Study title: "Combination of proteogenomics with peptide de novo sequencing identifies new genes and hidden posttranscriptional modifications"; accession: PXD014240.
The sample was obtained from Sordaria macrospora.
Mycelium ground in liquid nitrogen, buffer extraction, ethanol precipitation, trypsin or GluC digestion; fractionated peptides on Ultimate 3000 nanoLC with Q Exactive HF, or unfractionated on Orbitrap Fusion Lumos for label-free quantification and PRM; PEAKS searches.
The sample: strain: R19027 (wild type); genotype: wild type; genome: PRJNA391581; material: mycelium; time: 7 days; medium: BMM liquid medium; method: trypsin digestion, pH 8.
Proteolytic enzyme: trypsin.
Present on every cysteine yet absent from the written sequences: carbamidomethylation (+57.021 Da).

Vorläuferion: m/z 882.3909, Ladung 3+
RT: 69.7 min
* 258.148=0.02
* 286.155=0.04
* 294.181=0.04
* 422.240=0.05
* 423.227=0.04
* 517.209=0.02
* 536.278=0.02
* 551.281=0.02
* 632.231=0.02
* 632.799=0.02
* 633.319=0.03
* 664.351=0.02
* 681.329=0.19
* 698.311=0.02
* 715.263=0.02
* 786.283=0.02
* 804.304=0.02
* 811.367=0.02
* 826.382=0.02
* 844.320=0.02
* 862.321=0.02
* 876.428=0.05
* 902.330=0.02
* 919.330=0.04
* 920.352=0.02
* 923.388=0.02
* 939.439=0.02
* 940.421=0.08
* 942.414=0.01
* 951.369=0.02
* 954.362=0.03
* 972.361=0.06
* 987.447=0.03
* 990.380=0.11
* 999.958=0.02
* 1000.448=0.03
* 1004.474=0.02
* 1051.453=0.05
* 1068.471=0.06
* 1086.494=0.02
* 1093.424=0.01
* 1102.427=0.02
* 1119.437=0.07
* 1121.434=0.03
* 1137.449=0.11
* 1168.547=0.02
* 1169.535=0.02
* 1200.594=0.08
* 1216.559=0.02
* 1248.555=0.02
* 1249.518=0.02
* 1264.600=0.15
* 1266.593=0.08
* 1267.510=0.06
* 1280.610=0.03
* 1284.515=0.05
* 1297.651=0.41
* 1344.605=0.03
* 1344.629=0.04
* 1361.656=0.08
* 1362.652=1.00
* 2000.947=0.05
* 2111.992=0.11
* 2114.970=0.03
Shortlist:
- WGGSEDTEGAFFPPVQNQM(+15.99)QFEK (0.99)
Theoretical neutral mass: 2644.1540 Da
Matched intensity: 50%
Bonds covered: 14 of 22
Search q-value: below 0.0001
Species: Sordaria macrospora
Precursor neutral mass: 2644.151 Da
Stretches of unproven order: W1-E5, T7-E8, P14-V15, F21-K23
Explained peaks:
* 258.148=0.02 (y2-H2O)
* 286.155=0.04 (unknown)
* 294.181=0.04 (internal PPV)
* 422.240=0.05 (internal PPVQ)
* 423.227=0.04 (y3)
* 517.209=0.02 (b5)
* 536.278=0.02 (unknown)
* 551.281=0.02 (y4)
* 632.231=0.02 (b6)
* 632.799=0.02 (y10^2+)
* 633.319=0.03 (unknown)
* 664.351=0.02 (unknown)
* 681.329=0.19 (y11^2+)
* 698.311=0.02 (y5)
* 715.263=0.02 (b7-H2O)
* 786.283=0.02 (unknown)
* 804.304=0.02 (unknown)
* 811.367=0.02 (unknown)
* 826.382=0.02 (y6)
* 844.320=0.02 (b8-H2O)
* 862.321=0.02 (b8)
* 876.428=0.05 (unknown)
* 902.330=0.02 (unknown)
* 919.330=0.04 (b9)
* 920.352=0.02 (unknown)
* 923.388=0.02 (y7-NH3)
* 939.439=0.02 (unknown)
* 940.421=0.08 (y7)
* 942.414=0.01 (unknown)
* 951.369=0.02 (unknown)
* 954.362=0.03 (unknown)
* 972.361=0.06 (b10-H2O)
* 987.447=0.03 (unknown)
* 990.380=0.11 (b10)
* 999.958=0.02 (unknown)
* 1000.448=0.03 (unknown)
* 1004.474=0.02 (y8-CH4SO)
* 1051.453=0.05 (y8-NH3)
* 1068.471=0.06 (y8)
* 1086.494=0.02 (unknown)
* 1093.424=0.01 (unknown)
* 1102.427=0.02 (unknown)
* 1119.437=0.07 (b11-H2O)
* 1121.434=0.03 (unknown)
* 1137.449=0.11 (b11)
* 1168.547=0.02 (unknown)
* 1169.535=0.02 (unknown)
* 1200.594=0.08 (y10-CH4SO)
* 1216.559=0.02 (unknown)
* 1248.555=0.02 (unknown)
* 1249.518=0.02 (unknown)
* 1264.600=0.15 (y10)
* 1266.593=0.08 (unknown)
* 1267.510=0.06 (unknown)
* 1280.610=0.03 (unknown)
* 1284.515=0.05 (b12)
* 1297.651=0.41 (y11-CH4SO)
* 1344.605=0.03 (unknown)
* 1344.629=0.04 (y11-NH3)
* 1361.656=0.08 (y11)
* 1362.652=1.00 (unknown)
* 2000.947=0.05 (unknown)
* 2111.992=0.11 (unknown)
* 2114.970=0.03 (unknown)